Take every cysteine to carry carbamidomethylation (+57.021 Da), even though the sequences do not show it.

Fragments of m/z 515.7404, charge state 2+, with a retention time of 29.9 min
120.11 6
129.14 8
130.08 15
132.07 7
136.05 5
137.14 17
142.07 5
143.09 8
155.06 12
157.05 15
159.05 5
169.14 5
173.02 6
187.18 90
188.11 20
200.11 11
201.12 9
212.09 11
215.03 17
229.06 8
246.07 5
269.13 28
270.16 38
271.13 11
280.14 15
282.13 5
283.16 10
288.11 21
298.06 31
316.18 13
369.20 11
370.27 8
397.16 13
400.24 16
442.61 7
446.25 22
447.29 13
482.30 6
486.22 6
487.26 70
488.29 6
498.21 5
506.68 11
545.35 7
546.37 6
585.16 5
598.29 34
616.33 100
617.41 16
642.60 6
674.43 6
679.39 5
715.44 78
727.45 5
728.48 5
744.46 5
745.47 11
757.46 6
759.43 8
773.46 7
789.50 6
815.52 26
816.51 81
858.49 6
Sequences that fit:
1. EWVESMGGK(+8.01), 0.99
Modified residues: a heavy SILAC label on K9
Monoisotopic mass: 1029.4681 Da
Bond coverage: 7 of 8
Observed mass: 1029.466 Da
Residues the ladder does not order: E1-W2
Peak labels:
137.14,y1-H2O+
155.06,y1+
159.05,imm W
212.09,y2+
269.13,y3+
288.11,a2+
298.06,b2-H2O+
316.18,b2+
397.16,b3-H2O+
400.24,y4+
487.26,y5+
488.29,y5+ 13C
506.68,prec-H2O++
616.33,y6+
617.41,y6+ 13C
715.44,y7+
744.46,b6-H2O+
858.49,b8-H2O+

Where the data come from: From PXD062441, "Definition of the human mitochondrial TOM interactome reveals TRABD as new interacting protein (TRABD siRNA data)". The sample material stems from Homo sapiens. Sample conditions: strain: HEK293 Flp-In T-REx; material: whole cell lysate; medium: SILAC DMEM high glucose with 10% dialyzed FBS; time: 72 h after siRNA transfection; silac mix: TRABD siRNA versus non-targeting siRNA. The sample was digested using trypsin. The fragmentation method was HCD, and the measurements were made on Orbitrap Ascend. Fragment masses are of low resolution, good to about 0.5 m/z.